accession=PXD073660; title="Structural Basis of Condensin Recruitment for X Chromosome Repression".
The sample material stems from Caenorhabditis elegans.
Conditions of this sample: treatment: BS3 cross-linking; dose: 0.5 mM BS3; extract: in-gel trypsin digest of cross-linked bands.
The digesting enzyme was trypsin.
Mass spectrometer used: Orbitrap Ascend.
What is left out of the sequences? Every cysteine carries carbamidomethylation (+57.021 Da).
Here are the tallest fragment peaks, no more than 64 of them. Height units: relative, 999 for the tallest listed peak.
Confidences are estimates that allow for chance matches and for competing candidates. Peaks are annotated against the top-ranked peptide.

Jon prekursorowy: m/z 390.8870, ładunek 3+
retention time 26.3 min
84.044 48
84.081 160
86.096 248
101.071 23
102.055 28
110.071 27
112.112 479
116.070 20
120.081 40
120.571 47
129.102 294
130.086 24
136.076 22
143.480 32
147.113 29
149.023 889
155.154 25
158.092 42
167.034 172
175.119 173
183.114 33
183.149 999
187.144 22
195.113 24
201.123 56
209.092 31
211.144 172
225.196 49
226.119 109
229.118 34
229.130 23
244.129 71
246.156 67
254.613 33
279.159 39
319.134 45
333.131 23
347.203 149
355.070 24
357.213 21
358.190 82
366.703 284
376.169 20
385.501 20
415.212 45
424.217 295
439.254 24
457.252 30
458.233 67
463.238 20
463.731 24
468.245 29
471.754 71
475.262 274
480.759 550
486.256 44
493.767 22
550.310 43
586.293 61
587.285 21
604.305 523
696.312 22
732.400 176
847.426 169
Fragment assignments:
- y1, 175.119
- y2, 246.156
- y3, 347.203
- y4, 475.262
- y5, 604.305
- y6, 732.400
- y6 2+, 366.703
- y7, 847.426
- y7 2+, 424.217
- y8 2+, 480.759
- b2, 211.144
- b4, 439.254
- y1-NH3, 158.092
- y2-NH3, 229.130
- y4-H2O, 457.252
- y4-NH3, 458.233
- y5-H2O, 586.293
- y6-NH3 2+, 358.190
- y7-H2O 2+, 415.212
- y8-H2O 2+, 471.754
- a2, 183.149
- LD-CO internal, 201.123
- LD internal, 229.118
- DK internal, 244.129
- LDK internal, 357.213
- LDKE internal, 486.256
- imm E-H2O, 84.044
- imm K-NH3, 84.081
- imm L/I, 86.096
- imm Q, 101.071
- imm E, 102.055
Peptide call: [+26.0157]-ALLDKEQTAR
Certainty: 70%
Precursor neutral mass: 1169.639 Da